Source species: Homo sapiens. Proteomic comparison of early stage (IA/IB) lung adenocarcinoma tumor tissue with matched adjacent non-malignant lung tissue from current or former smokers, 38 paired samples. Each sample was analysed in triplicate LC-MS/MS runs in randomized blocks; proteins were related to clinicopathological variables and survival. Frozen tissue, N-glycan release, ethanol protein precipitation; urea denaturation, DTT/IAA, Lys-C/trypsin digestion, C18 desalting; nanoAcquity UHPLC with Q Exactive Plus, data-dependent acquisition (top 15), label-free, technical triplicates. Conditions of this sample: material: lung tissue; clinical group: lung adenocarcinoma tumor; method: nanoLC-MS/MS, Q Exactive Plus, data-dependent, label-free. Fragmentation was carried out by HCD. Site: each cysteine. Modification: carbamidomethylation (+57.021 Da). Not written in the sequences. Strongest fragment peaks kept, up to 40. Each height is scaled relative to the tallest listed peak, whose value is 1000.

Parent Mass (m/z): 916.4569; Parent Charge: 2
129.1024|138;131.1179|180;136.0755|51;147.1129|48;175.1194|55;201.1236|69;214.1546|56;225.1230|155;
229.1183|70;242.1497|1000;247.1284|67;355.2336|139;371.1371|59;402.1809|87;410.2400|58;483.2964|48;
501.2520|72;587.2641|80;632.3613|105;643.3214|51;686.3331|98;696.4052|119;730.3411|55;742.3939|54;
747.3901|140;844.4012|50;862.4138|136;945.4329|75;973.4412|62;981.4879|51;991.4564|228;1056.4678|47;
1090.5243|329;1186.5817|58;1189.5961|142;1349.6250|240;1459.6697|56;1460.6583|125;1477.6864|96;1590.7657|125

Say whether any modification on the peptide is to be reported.
No modification to report.

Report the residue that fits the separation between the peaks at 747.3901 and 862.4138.
The step is 115.0237; aspartate (D) has residue mass 115.0269 and matches it.

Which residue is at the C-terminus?
Leucine or isoleucine (L/I)

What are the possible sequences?
1) LQIQCVVEDDKVGTDL: confident, 99%

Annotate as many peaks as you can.
b2+ = 242.1497, y10+ = 1090.5243, y12+ = 1349.6250, y9+ = 991.4564, b2-NH3+ = 225.1230, y11+ = 1189.5961, y7+ = 747.3901, b3+ = 355.2336, y8+ = 862.4138, y14+ = 1590.7657, y13-NH3+ = 1460.6583, y6+ = 632.3613, y13+ = 1477.6864, IQC internal = 402.1809, IQCV internal = 501.2520, y2-H2O+ = 229.1183, y2+ = 247.1284, y9-H2O+ = 973.4412, y13-H2O+ = 1459.6697, a2+ = 214.1546, y13-H2O++ = 730.3411, b6+ = 742.3939, b5+ = 643.3214, y8-H2O+ = 844.4012, b4+ = 483.2964

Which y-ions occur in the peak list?
y2, y6, y7, y8, y9, y10, y11, y12, y13 and y14.

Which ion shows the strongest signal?
The peak at m/z 242.1497 is assigned to b2+, which represents the first 2 residues (LQ), charge 1+.